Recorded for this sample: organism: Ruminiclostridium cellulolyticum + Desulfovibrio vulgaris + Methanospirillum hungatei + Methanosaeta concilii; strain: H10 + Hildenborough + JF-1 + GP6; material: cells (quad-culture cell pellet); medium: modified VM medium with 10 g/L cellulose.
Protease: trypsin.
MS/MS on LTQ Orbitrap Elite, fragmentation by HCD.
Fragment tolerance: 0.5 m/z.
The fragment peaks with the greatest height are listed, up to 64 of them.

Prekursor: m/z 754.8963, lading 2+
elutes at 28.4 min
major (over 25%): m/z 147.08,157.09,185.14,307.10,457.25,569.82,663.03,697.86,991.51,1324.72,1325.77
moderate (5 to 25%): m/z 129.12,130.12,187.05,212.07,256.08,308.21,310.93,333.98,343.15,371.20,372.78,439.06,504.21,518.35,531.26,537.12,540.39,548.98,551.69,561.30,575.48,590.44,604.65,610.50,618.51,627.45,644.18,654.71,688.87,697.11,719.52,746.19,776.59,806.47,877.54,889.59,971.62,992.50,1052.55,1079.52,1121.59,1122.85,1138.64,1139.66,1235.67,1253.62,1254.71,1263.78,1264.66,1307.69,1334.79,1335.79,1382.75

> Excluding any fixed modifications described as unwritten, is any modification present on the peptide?
No modifications to list.

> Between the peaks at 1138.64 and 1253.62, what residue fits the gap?
Spacing 114.98 -> aspartate (D), residue mass 115.03.

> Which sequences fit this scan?
AIADFNTRYPNVK [0.99]

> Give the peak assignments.
157.09 a2 | 185.14 b2 | 663.03 y11^2+ | 569.82 y9^2+ | 1324.72 y11 | 457.25 y4 | 147.08 y1 | 1325.77 y11 13C | 991.51 y8 | 371.20 b4 | 1253.62 y10 | 1138.64 y9 | 129.12 y1-H2O | 1254.71 y10 13C | 1052.55 b9 | 719.52 y12^2+ | 627.45 y10^2+ | 746.19 parent-H2O^2+ | 889.59 b8 | 776.59 y6 | 1121.59 y9-NH3 or a10 | 1139.66 y9 13C | 343.15 a4 or y3-NH3 | 992.50 y8 13C | 877.54 y7 | 575.48 b10^2+ | 1307.69 y11-NH3 | 518.35 b5 | 1235.67 y10-H2O or a11 | 256.08 b3

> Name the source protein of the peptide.
Extracellular solute-binding protein family 1 (Ccel_2112, B8I424, Ruminiclostridium cellulolyticum), residues 77 to 89.

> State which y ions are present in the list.
y1, y4, y6, y7, y8, y9, y10, y11 and y12.

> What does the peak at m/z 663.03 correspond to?
That peak, m/z 663.03, is y11^2+: the last 11 residues (ADFNTRYPNVK), charge 2+.

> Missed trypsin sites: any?
1 skipped, after R8.